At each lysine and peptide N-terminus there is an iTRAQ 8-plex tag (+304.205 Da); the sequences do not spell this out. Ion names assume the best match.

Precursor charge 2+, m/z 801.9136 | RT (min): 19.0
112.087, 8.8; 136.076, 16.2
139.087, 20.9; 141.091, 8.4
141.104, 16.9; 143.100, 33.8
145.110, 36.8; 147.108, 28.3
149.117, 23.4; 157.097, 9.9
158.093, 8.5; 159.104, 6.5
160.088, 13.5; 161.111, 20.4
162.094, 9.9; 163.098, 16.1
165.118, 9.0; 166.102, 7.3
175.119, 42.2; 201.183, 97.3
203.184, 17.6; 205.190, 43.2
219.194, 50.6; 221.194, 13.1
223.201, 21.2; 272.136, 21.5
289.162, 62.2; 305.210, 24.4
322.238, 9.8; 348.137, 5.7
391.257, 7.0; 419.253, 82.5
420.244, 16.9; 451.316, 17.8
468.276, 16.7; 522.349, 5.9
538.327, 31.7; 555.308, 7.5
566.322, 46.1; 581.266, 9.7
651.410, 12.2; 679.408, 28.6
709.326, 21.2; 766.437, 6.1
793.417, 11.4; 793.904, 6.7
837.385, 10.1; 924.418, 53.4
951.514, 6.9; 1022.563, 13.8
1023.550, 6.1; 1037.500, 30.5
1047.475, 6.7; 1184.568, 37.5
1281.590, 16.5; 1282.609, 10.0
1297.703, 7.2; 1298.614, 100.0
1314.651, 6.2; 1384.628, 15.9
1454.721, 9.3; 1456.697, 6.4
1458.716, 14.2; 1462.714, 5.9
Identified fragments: y1 at 175.119 | y2 at 289.162 | y4 at 581.266 | y6 at 709.326 | y7 at 837.385 | y8 at 924.418 | y9 at 1037.500 | y10 at 1184.568 | b1 at 419.253 | b2 at 566.322 | b3 at 679.408 | b4 at 766.437 | b6 at 951.514 | b7 at 1022.563 | b9 at 1314.651 | y1-NH3 at 158.093 | y2-NH3 at 272.136 | a1 at 391.257 | a2 at 538.327 | a3 at 651.410 | R-NH3 immonium at 112.087 | Y immonium at 136.076 | cleaved tag at 305.210
Ranked matches:
1) NFISQGAYENR 0.99
Formula: C63[13C]7H107N20[15N]O22
Theoretical neutral mass: 1601.8105 Da
Precursor mass error: +1.4 ppm
Explained intensity: 42%
Bond coverage: 9 of 10
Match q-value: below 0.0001
Protein match: ATPase H+ transporting V1 subunit B2 (A0A3Q1GZJ1)
Protein positions: 305-315
Species: Acanthochromis polyacanthus
Order taken from the database: Y8-E9

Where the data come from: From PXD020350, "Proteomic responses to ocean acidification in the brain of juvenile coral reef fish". Sample: Acanthochromis polyacanthus. Recorded for this sample: material: whole brain; time: juvenile, 5 weeks old; extract: protein, tryptic peptides, SCX fractionated; mixed channels: control and elevated CO2 (short-term, long-term, inter-generational) for sensitive and tolerant parental phenotypes. enzyme=trypsin. MS/MS acquired on Q Exactive HF.